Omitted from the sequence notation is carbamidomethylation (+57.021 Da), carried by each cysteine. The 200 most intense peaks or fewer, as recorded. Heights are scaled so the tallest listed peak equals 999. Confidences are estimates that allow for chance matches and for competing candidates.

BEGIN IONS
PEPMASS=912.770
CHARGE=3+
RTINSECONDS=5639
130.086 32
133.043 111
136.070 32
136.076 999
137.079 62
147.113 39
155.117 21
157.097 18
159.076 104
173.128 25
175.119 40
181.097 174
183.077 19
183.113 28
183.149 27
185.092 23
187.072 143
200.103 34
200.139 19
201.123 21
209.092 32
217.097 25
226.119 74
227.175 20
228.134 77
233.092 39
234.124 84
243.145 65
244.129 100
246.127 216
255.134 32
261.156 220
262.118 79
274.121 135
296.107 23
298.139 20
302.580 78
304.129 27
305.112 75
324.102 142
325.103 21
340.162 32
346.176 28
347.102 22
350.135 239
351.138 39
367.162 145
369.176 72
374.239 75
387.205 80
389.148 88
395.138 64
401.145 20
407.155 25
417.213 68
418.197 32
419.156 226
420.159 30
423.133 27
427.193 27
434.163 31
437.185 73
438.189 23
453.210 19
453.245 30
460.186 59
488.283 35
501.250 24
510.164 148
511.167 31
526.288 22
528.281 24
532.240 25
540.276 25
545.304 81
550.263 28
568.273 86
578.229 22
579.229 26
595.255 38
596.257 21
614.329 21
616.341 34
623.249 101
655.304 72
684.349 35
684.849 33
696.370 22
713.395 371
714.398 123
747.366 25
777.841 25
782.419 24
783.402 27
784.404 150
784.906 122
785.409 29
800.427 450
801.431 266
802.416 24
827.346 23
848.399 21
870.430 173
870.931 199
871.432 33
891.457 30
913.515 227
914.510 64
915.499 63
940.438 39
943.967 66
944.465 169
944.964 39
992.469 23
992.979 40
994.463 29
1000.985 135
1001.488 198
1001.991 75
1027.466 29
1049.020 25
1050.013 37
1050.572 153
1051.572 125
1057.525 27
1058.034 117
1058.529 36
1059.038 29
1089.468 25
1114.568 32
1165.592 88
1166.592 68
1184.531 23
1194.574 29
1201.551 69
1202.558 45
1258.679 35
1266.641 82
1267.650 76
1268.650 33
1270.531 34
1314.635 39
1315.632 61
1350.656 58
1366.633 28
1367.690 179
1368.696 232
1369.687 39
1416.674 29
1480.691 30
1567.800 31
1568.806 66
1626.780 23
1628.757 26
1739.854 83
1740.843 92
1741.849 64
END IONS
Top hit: DAYCLLNFGDSITTDHISPAGNINK - 99%
Chemical formula: C118H182N32O41S | Calculated mass: 2735.2861 Da | Intensity explained: 70% | Source protein: Aconitate hydratase (KK1_034738, A0A151RMM1) | Position in protein: 754-778 | Taxon: Cajanus cajan | Measured neutral mass: 2735.288 Da | Residues the ladder does not order: D1-A2, G9-D10, S11-I12, H16-I17
Annotation:
147.113 y1
261.156 y2
374.239 y3
488.283 y4
545.304 y5
616.341 y6
713.395 y7
800.427 y8
1050.572 y10
1165.592 y11
1266.641 y12
1367.690 y13
684.349 y13++
1567.800 y15
784.404 y15++
1739.854 y17
870.430 y17++
943.967 y18++
1000.985 y19++
1057.525 y20++
187.072 b2
350.135 b3
510.164 b4
623.249 b5
130.086 y1-NH3
243.145 y2-H2O
244.129 y2-NH3
528.281 y5-NH3
696.370 y7-NH3
782.419 y8-H2O
783.402 y8-NH3
1350.656 y13-NH3
992.469 y19-NH3++
1049.020 y20-NH3++
159.076 a2
595.255 a5
157.097 internal SP-CO
173.128 internal SI-CO
183.113 internal SI-H2O
185.092 internal SP
200.139 internal LN-CO
201.123 internal SI
226.119 internal PAG
227.175 internal LL
228.134 internal LN
234.124 internal NF-CO
246.127 internal CL-CO
262.118 internal NF
274.121 internal CL
296.107 internal YC-CO
324.102 internal YC
340.162 internal PAGN
387.205 internal CLL
395.138 internal AYC
407.155 internal FGDS
434.163 internal NFGD
437.185 internal YCL
453.210 internal DHIS
453.245 internal PAGNI
501.250 internal CLLN
133.043 Imm-C(cam)
136.076 Imm-Y
137.079 Imm-Y 13C
325.103 internal YC 13C
351.138 b3 13C
438.189 internal YCL 13C
511.167 b4 13C
596.257 a5 13C
684.849 y13++ 13C
714.398 y7 13C
784.906 y15++ 13C
785.409 y15++ 13C2
801.431 y8 13C
870.931 y17++ 13C
871.432 y17++ 13C2
992.979 y19-NH3++ 13C
1001.488 y19++ 13C
1001.991 y19++ 13C2
1051.572 y10 13C
1166.592 y11 13C
1267.650 y12 13C
1268.650 y12 13C2
1368.696 y13 13C
1369.687 y13 13C2
1740.843 y17 13C
1741.849 y17 13C2

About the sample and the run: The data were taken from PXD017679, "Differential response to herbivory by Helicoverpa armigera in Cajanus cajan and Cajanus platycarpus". The sample was taken from Cajanus cajan. Leaf proteomes of pod borer susceptible Cajanus cajan and resistant wild relative Cajanus platycarpus are compared after Helicoverpa armigera herbivory. The design likely includes control and herbivore-fed leaves at time points such as 96 h. Sample details: material: leaf. Digestion of the proteins employed trypsin. MS/MS acquired on Q Exactive HF.